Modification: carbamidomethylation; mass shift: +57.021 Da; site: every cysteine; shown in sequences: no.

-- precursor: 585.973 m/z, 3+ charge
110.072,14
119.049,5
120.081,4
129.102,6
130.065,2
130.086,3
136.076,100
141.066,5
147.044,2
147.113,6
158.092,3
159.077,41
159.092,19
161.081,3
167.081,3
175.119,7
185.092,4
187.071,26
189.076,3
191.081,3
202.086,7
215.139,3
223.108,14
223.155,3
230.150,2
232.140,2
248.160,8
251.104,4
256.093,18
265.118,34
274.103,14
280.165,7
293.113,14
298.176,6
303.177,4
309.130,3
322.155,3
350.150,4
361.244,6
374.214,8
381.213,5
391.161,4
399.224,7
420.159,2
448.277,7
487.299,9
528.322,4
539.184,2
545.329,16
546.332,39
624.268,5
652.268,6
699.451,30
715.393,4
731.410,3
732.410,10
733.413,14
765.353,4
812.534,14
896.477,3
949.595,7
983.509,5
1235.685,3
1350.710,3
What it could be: {"YELDN(deam)GNHIIVLAAGR": "probable", "YELDNGN(deam)HIIVLAAGR": "outside chance"}
Modified residues: deamidation on N5
Chemical formula: C77H122N22O25
Calculated monoisotopic mass: 1754.8951 Da
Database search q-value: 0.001
Protein match: Adenosylhomocysteinase (LOC118273496, A0A2H1VCY7)
Residues: 326-341
Organism: Spodoptera frugiperda
Measured neutral mass: 1754.897 Da
Fragment ions for the leading candidate:
  110.07 Imm-H
  136.08 Imm-Y
  158.09 y1-17
  175.12 y1
  232.14 y2
  265.12 a2
  293.11 b2
  303.18 y3
  309.13 internal-GNH
  374.21 y4
  487.30 y5
  699.45 y7
  812.53 y8
  949.60 y9
  1235.69 y12
  1350.71 y13

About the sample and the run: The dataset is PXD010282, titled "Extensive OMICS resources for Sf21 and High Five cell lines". Species listed for the study: Spodoptera frugiperda and Trichoplusia ni. Recorded for this sample: strain: Sf21; material: cells; extract: tryptic peptides, high pH reversed-phase prefractionated; method: MaxQuant Andromeda peak list, HCD FTMS. Proteolysis: trypsin. These are deconvoluted peaks, so an ion of higher charge, the precursor included, can appear at its 1+ m/z.